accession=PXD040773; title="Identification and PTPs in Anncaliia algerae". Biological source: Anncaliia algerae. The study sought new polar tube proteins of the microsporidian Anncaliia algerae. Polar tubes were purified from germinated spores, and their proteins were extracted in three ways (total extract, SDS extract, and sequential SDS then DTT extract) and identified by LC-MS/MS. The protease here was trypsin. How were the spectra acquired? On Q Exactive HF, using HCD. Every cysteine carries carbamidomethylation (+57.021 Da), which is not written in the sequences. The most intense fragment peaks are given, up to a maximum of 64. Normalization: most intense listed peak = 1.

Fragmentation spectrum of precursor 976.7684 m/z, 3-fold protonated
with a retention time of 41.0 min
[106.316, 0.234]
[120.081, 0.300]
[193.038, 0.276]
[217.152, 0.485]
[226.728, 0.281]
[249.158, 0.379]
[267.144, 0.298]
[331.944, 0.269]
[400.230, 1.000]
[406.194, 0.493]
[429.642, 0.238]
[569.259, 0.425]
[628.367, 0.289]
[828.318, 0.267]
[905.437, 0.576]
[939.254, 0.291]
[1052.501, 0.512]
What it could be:
1. IYEYICNLEECNQFFYDNLPQR (possible, 60%)
2. other (possible, 40%)
Precursor neutral mass: 2927.283 Da
Annotated peaks:
mz,ion
400.230,y3
905.437,y7
1052.501,y8
406.194,b3
569.259,b4
249.158,a2
120.081,immonium F